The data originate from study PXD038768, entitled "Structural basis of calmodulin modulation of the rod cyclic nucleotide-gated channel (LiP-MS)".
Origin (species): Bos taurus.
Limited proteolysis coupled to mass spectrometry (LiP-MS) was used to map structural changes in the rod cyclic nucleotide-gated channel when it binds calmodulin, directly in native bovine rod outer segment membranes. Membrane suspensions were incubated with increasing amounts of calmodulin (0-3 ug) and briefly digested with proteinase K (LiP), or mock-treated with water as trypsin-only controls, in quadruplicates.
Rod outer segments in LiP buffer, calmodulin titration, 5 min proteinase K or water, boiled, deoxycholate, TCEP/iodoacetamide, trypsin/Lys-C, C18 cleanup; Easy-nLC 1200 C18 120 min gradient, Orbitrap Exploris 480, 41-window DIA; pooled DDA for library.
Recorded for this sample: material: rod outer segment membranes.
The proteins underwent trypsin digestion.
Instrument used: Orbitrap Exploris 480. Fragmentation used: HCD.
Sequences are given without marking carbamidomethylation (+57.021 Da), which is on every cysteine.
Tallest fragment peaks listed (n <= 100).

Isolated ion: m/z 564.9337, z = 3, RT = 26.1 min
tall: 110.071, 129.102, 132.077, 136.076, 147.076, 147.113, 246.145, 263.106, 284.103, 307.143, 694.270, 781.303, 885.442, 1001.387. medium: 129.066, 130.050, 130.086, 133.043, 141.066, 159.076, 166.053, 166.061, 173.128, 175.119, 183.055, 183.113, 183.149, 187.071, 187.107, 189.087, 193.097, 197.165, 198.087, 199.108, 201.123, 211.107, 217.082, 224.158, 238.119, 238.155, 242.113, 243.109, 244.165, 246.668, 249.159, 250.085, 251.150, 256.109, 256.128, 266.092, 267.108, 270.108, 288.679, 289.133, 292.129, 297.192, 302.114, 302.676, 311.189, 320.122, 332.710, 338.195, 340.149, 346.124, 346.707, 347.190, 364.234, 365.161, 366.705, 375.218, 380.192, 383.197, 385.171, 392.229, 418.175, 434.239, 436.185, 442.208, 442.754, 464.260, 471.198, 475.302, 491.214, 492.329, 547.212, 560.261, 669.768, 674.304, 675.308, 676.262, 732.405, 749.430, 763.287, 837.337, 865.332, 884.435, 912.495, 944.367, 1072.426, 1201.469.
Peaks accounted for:
y1	147.113
y2	307.143
y3	436.185
y5	694.270
y6	781.303
y7	944.367
y8	1001.387
y9	1072.426
y10	1201.469
y11^2	669.768
b4	492.329
b4^2	246.668
b5^2	311.189
b6^2	346.707
b7	749.430
b7^2	375.218
b8	912.495
y1-H2O	129.102
y1-NH3	130.086
y2-H2O	289.133
y3-H2O	418.175
y4-H2O	547.212
y5-H2O	676.262
y6-H2O	763.287
b4-NH3	475.302
b4-NH3^2	238.155
b5-NH3^2	302.676
b6-NH3^2	338.195
b7-NH3	732.405
b7-NH3^2	366.705
AGY internal	292.129
SEE internal	346.124
IIH internal	364.234
IHE internal	380.192
immonium H	110.071
immonium C(cam)	133.043
immonium Y	136.076
ID: KIIHEAGYSEEECK
Certainty: high, 99%
Intensity explained: 43%
From protein: Guanine nucleotide-binding protein G(i) subunit alpha-1 (GNAI1, P63097)
Position in protein: 54-67
Neutral mass: 1691.779 Da
Termini: one end was not made by the enzyme